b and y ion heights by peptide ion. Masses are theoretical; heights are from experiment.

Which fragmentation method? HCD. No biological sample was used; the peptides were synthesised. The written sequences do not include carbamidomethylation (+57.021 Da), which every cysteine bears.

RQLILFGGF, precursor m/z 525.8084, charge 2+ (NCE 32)
166.086 -> I=100 (y1)
223.108 -> I=44 (y2)
280.129 -> I=18 (y3)
285.167 -> I=2 (b2)
312.713 -> I=3 (b5^2)
398.251 -> I=8 (b3)
414.758 -> I=2 (b7^2)
427.198 -> I=9 (y4)
511.335 -> I=39 (b4)
540.282 -> I=3 (y5)
624.419 -> I=83 (b5)
771.488 -> I=53 (b6)
828.509 -> I=48 (b7)
885.531 -> I=50 (b8)

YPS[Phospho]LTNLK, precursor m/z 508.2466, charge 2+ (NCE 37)
147.113 -> I=70 (y1)
260.197 -> I=29 (y2)
261.123 -> I=31 (b2)
374.240 -> I=30 (y3)
426.715 -> I=100 (y7^2)
428.122 -> I=5 (b3)
475.287 -> I=37 (y4)
588.372 -> I=35 (y5)
755.370 -> I=11 (y6)

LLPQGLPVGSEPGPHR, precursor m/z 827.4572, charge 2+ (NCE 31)
175.119 -> I=4 (y1)
227.175 -> I=2 (b2)
509.308 -> I=6 (b5)
516.765 -> I=5 (y10^2)
563.305 -> I=16 (y5)
622.392 -> I=6 (b6)
692.347 -> I=1 (y6)
714.373 -> I=51 (y14^2)
770.915 -> I=2 (y15^2)
779.379 -> I=1 (y7)
836.401 -> I=13 (y8)
935.469 -> I=3 (y9)
1032.522 -> I=100 (y10)
1145.606 -> I=5 (y11)
1202.628 -> I=15 (y12)
1427.739 -> I=4 (y14)

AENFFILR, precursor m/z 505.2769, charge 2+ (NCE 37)
175.119 -> I=53 (y1)
201.087 -> I=61 (b2)
288.203 -> I=33 (y2)
315.130 -> I=16 (b3)
401.287 -> I=56 (y3)
462.198 -> I=3 (b4)
548.355 -> I=95 (y4)
695.424 -> I=52 (y5)
809.467 -> I=100 (y6)
938.509 -> I=6 (y7)

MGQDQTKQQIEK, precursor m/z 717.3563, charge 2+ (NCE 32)
147.113 -> I=69 (y1)
189.069 -> I=17 (b2)
276.155 -> I=90 (y2)
317.128 -> I=34 (b3)
389.239 -> I=43 (y3)
432.155 -> I=50 (b4)
501.783 -> I=10 (y8^2)
517.298 -> I=29 (y4)
523.240 -> I=14 (b9^2)
559.296 -> I=26 (y9^2)
560.213 -> I=13 (b5)
579.782 -> I=6 (b10^2)
623.325 -> I=38 (y10^2)
645.357 -> I=38 (y5)
651.836 -> I=100 (y11^2)
661.261 -> I=13 (b6)
773.452 -> I=43 (y6)
789.356 -> I=18 (b7)
874.499 -> I=64 (y7)
917.415 -> I=23 (b8)
1002.558 -> I=37 (y8)
1045.473 -> I=40 (b9)
1117.585 -> I=62 (y9)
1158.557 -> I=31 (b10)
1245.643 -> I=6 (y10)
1287.600 -> I=26 (b11)
1302.665 -> I=10 (y11)

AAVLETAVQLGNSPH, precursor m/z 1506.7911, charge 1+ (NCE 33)
156.077 -> I=44 (y1)
242.150 -> I=38 (b3)
253.130 -> I=100 (y2)
340.162 -> I=21 (y3)
355.234 -> I=12 (b4)
454.204 -> I=7 (y4)
484.277 -> I=15 (b5)
511.226 -> I=56 (y5)
585.324 -> I=30 (b6)
624.310 -> I=55 (y6)
656.361 -> I=45 (b7)
752.369 -> I=18 (y7)
755.430 -> I=38 (b8)
851.437 -> I=9 (y8)
883.488 -> I=17 (b9)
922.474 -> I=12 (y9)
996.572 -> I=12 (b10)
1023.522 -> I=8 (y10)

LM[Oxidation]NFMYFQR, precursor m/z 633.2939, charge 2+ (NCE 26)
175.119 -> I=11 (y1)
261.127 -> I=26 (b2)
303.178 -> I=7 (y2)
375.170 -> I=13 (b3)
450.246 -> I=18 (y3)
522.238 -> I=10 (b4)
576.752 -> I=14 (y8^2)
613.309 -> I=30 (y4)
653.279 -> I=4 (b5)
744.350 -> I=41 (y5)
891.418 -> I=24 (y6)
1005.461 -> I=100 (y7)
1152.496 -> I=6 (y8)

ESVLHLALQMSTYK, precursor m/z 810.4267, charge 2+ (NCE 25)
566.293 -> I=50 (b5)
596.313 -> I=100 (y10^2)
652.855 -> I=50 (y11^2)
679.377 -> I=50 (b6)
941.476 -> I=100 (y8)
1054.560 -> I=50 (y9)
1191.619 -> I=50 (y10)

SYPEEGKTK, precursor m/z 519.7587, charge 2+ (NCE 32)
147.113 -> I=9 (y1)
248.160 -> I=2 (y2)
251.103 -> I=11 (b2)
394.711 -> I=100 (y7^2)
433.277 -> I=5 (y4)
476.243 -> I=3 (y8^2)
562.320 -> I=14 (y5)
691.362 -> I=15 (y6)
788.415 -> I=67 (y7)

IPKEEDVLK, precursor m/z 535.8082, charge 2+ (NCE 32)
147.113 -> I=13 (y1)
211.144 -> I=3 (b2)
260.197 -> I=4 (y2)
359.265 -> I=5 (y3)
430.740 -> I=11 (y7^2)
474.292 -> I=2 (y4)
479.266 -> I=100 (y8^2)
603.335 -> I=3 (y5)
712.351 -> I=3 (b6)
732.377 -> I=18 (y6)
811.420 -> I=10 (b7)
860.472 -> I=18 (y7)
924.504 -> I=2 (b8)
957.525 -> I=14 (y8)